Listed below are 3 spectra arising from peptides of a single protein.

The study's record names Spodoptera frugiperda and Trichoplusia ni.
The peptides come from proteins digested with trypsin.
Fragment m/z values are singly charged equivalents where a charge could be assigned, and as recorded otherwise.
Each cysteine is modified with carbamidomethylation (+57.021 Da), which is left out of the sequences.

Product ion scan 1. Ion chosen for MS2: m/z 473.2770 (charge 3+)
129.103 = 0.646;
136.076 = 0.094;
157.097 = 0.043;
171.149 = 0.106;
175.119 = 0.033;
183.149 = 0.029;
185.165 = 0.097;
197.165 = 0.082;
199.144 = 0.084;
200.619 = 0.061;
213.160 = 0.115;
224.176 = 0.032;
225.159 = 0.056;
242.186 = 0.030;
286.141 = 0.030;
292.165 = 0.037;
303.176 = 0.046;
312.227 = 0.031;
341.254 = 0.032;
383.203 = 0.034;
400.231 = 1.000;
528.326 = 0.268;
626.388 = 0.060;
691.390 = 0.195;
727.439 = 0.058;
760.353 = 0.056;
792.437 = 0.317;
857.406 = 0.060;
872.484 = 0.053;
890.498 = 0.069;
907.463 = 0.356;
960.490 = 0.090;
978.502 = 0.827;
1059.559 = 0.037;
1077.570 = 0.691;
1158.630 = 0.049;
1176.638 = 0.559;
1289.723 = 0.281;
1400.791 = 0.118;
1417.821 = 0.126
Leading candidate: KLVVADTYKPAGR, firm
Ions assigned:
- immonium Y, 136.076
- internal VV-CO, 171.149
- y1, 175.119
- internal LV-CO, 185.165
- internal VV, 199.144
- y4 2+, 200.619
- internal LV, 213.160
- b2-H2O, 224.176
- b2-NH3, 225.159
- b2, 242.186
- internal VAD, 286.141
- internal YK, 292.165
- y3, 303.176
- internal LVV, 312.227
- b3, 341.254
- y4-NH3, 383.203
- y4, 400.231
- y5, 528.326
- b6, 626.388
- y6, 691.390
- b7, 727.439
- y7, 792.437
- b8-H2O, 872.484
- b8, 890.498
- y8, 907.463
- y9-H2O, 960.490
- y9, 978.502
- y10-H2O, 1059.559
- y10, 1077.570
- y11-H2O, 1158.630
- y11, 1176.638
- y12, 1289.723
- precursor, 1417.821

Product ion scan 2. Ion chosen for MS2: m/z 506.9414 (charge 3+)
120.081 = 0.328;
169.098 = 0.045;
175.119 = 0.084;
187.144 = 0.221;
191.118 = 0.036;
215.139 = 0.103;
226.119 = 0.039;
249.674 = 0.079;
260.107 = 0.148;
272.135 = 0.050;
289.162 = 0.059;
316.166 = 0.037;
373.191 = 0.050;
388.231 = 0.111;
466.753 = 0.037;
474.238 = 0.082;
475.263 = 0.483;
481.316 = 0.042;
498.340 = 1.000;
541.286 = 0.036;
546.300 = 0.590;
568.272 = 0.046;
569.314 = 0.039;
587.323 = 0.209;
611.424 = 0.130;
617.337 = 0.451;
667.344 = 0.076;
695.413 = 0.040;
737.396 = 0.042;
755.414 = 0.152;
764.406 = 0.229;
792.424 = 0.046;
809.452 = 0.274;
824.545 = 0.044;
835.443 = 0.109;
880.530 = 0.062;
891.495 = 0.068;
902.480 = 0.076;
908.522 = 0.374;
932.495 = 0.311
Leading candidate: TLMQLPAFAASVNR, firm
Ions assigned:
- immonium F, 120.081
- internal PA, 169.098
- y1, 175.119
- a2, 187.144
- b2, 215.139
- internal MQ, 260.107
- y2-NH3, 272.135
- y2, 289.162
- internal PAF, 316.166
- internal LMQ, 373.191
- y3, 388.231
- y9 2+, 466.753
- b4, 474.238
- y4, 475.263
- y5, 546.300
- b5-H2O, 569.314
- b5, 587.323
- y6, 617.337
- b6-NH3, 667.344
- b7-H2O, 737.396
- b7, 755.414
- y7, 764.406
- y8, 835.443
- b8, 902.480
- y9, 932.495

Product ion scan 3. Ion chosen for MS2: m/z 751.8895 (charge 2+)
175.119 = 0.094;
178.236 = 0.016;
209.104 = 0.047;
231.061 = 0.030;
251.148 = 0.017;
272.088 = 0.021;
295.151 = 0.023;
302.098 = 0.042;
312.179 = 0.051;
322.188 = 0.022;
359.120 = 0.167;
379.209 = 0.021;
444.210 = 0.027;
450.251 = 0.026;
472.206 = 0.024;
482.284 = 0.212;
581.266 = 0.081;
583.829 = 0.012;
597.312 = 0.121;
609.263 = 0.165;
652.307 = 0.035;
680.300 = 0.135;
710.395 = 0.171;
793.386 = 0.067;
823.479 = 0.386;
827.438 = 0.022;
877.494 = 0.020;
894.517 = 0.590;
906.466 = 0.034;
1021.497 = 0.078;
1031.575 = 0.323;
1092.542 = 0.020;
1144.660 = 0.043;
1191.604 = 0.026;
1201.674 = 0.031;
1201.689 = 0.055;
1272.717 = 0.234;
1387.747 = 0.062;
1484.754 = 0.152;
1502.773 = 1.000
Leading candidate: DDAGLHALLDAVHR, firm
Ions assigned:
- y1, 175.119
- internal HA, 209.104
- b2, 231.061
- internal LH, 251.148
- y2-NH3, 295.151
- b3, 302.098
- y2, 312.179
- internal LHA, 322.188
- b4, 359.120
- internal AGLH, 379.209
- a5, 444.210
- b5, 472.206
- y4, 482.284
- a6, 581.266
- y5, 597.312
- b6, 609.263
- a7, 652.307
- b7, 680.300
- y6, 710.395
- b8, 793.386
- y7, 823.479
- y8-NH3, 877.494
- y8, 894.517
- b9, 906.466
- b10, 1021.497
- y9, 1031.575
- b11, 1092.542
- y10, 1144.660
- b12, 1191.604
- y11, 1201.674
- y12, 1272.717
- y13, 1387.747
- precursor, 1502.773

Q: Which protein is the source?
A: Fatty acid synthase (LOC113498344, A0A7E5W0P0, Trichoplusia ni).